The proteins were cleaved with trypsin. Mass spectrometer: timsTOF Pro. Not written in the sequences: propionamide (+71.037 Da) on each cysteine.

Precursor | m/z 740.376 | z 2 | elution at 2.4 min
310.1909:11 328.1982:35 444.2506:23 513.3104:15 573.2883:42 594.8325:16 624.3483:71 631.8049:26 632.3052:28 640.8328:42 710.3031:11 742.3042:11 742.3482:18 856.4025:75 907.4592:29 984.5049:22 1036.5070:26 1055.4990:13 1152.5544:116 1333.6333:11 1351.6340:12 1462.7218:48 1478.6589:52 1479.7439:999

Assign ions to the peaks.
y4 (444.2506), y5 (573.2883), y8 (856.4025), y10 (1055.4990), y11 (1152.5544), y13 (1351.6340), b3 (328.1982), b6 (624.3483), b9 (907.4592), b10 (1036.5070), b13 (1333.6333), y12-H2O 2+ (631.8049), y12-NH3 2+ (632.3052), b3-H2O (310.1909), parent (1479.7439)

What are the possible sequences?
KAQPAQPADEPAEK - confident, 99%

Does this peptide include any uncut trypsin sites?
Uncut after K1; total 1.

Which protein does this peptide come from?
Proteasome subunit alpha type-1 (PSMA1, P25786), residues 243 to 256.